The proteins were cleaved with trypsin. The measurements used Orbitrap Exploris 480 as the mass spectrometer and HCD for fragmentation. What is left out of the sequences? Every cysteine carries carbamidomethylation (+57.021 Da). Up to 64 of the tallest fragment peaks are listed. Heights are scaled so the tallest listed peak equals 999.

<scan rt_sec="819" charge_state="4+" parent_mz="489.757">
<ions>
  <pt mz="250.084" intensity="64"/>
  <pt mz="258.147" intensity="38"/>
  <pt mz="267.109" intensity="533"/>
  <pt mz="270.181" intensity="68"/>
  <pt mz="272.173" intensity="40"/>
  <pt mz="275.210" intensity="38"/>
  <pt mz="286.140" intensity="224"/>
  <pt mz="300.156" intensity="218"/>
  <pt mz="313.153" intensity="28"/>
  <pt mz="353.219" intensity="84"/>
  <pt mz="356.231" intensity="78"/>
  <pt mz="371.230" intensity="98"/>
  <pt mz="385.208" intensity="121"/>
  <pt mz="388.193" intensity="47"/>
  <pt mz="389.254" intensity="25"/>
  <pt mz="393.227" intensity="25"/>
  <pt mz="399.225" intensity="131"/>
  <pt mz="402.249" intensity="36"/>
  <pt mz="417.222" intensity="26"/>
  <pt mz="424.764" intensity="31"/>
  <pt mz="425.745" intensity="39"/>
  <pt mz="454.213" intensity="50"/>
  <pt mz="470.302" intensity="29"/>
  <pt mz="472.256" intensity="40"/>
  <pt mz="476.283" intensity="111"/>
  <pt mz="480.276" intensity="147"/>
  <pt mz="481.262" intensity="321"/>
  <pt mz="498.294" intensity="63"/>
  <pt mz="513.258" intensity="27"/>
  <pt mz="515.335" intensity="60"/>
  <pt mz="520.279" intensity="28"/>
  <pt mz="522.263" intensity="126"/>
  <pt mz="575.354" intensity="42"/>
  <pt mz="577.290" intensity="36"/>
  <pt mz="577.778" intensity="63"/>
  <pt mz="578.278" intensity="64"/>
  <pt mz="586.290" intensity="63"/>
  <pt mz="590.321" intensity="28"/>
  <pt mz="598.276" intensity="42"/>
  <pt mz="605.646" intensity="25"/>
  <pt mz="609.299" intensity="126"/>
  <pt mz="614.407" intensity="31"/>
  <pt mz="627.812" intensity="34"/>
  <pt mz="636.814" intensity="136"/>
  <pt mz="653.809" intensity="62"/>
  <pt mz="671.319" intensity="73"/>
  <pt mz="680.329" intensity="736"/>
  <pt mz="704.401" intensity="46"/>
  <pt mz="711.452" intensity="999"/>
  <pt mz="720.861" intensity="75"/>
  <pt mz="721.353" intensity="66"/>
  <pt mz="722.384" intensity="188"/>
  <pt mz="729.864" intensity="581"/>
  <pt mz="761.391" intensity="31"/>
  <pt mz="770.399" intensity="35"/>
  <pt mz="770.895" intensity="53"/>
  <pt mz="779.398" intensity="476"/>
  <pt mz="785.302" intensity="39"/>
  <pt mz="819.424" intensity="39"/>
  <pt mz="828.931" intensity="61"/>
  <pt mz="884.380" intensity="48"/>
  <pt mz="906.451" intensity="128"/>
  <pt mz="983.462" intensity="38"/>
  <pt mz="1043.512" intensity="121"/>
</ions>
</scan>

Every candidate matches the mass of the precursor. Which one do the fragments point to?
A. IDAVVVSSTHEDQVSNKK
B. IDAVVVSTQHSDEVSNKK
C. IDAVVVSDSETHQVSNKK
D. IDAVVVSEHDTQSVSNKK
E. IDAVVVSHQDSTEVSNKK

B, that is, IDAVVVSTQHSDEVSNKK.

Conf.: 0.99
Fragment ions: internal AVV (270.18) | y2 (275.21) | internal DAV (286.14) | b3 (300.16) | a4 (371.23) | internal DAVV (385.21) | y3 (389.25) | b4 (399.23) | a5 (470.30) | y4 (476.28) | b5 (498.29) | y9-H2O²⁺ (513.26) | y9²⁺ (522.26) | y5 (575.35) | y10-H2O²⁺ (577.29) | y10-NH3²⁺ (577.78) | y10-NH3²⁺ isotope (578.28) | y10²⁺ (586.29) | y11-H2O²⁺ (627.81) | y11²⁺ (636.81) | y12-H2O²⁺ (671.32) | y12²⁺ (680.33) | y6 (704.40) | y13-H2O²⁺ (720.86) | y13-NH3²⁺ (721.35) | y13²⁺ (729.86) | y14-H2O²⁺ (770.40) | y14-H2O²⁺ isotope (770.90) | y14²⁺ (779.40) | y7 (819.42) | y15²⁺ (828.93) | y8 (906.45) | y9 (1043.51)